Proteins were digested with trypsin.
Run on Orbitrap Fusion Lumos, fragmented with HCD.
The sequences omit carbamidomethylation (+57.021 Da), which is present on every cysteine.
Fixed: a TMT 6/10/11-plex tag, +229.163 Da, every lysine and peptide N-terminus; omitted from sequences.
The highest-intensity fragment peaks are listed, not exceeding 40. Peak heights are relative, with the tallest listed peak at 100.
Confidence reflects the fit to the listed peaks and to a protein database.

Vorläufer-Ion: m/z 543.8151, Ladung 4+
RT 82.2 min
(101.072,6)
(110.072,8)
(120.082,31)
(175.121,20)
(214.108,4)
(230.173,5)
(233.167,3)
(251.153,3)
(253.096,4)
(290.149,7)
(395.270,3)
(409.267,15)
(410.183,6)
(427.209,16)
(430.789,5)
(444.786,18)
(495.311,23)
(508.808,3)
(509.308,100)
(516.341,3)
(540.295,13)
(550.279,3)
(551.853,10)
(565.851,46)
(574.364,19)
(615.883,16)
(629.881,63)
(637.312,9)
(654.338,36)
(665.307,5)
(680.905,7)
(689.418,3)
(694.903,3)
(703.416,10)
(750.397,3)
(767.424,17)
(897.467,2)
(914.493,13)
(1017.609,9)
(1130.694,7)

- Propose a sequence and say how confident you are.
  - KTEAELQFLNLHDR (99%)

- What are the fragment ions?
  y1 175.12, y2 290.15, y3 427.21, y3++ 214.11, y4 540.30, y5 654.34, y6 767.42, y7 914.49, b3++ 409.27, b4++ 444.79, b5 1017.61, b5++ 509.31, b6 1130.69, b6++ 565.85, b7++ 629.88, b8++ 703.42, y3-NH3 410.18, y5-NH3 637.31, y6-NH3 750.40, y7-NH3 897.47, b8-NH3++ 694.90, int. LH 251.15, int. HD 253.10, immonium Q 101.07, immonium H 110.07, immonium F 120.08, whole tag 230.17